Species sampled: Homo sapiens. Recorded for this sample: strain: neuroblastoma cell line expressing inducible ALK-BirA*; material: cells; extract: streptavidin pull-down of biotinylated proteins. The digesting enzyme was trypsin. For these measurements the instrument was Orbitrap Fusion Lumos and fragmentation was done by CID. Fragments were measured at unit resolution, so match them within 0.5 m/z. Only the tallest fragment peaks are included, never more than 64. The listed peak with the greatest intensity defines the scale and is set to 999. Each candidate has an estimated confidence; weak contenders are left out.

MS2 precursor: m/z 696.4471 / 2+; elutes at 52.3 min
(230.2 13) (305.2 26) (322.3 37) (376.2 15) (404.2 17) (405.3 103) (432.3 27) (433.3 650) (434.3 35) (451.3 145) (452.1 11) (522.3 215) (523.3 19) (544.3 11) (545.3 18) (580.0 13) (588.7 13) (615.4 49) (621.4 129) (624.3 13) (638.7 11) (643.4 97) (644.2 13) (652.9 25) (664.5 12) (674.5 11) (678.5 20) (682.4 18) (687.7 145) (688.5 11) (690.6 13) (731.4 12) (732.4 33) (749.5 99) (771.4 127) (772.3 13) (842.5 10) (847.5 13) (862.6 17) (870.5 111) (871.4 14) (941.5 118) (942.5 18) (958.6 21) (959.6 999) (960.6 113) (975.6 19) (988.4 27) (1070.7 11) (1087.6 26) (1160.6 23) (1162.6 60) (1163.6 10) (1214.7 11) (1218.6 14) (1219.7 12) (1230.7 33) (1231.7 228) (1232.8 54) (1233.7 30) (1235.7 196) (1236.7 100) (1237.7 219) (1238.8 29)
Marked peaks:
y1 451.3
y2 522.3
y3 621.4
y4 749.5
y6 959.6
b1 433.3
b3 643.4
b4 771.4
b5 870.5
b6 941.5
y4-17 732.4
a1 405.3
a3 615.4
precursor-18^2 687.7
y2+i 523.3
b4+i 772.3
b5+i 871.4
b6+i 942.5
y6+i 960.6
Best match: (tmtpro)-QPLQVAK(tmtpro), 0.99
Modifications: a TMTpro tag on the N-terminus and a TMTpro tag on K7
Chemical formula: C51[13C]14H112N12[15N]4O16
Error: +0.2 ppm
Organism: Homo sapiens
Order not shown by the fragments: P2-L3